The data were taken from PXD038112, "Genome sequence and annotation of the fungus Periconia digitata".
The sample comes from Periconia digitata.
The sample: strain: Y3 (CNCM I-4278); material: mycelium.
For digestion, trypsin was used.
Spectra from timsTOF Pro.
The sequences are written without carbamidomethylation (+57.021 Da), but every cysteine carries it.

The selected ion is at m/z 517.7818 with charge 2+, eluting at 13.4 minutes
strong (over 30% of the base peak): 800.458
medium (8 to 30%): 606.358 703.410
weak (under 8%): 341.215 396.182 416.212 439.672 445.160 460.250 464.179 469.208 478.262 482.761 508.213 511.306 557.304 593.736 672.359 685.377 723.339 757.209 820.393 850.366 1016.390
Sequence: AYPPPPAPPK
Probability correct: 0.90
Close rivals: none found
Elemental formula: C51H75N11O12; Mass error: -10.3 ppm; Bonds covered: 4 of 9; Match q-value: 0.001; Protein's organism: Periconia digitata; Residues the ladder does not order: A1-Y2, P5-A7, P8-K10
Annotated peaks: 341.215 (y3); 606.358 (y6); 703.410 (y7); 800.458 (y8); 557.304 (PPPPAP internal)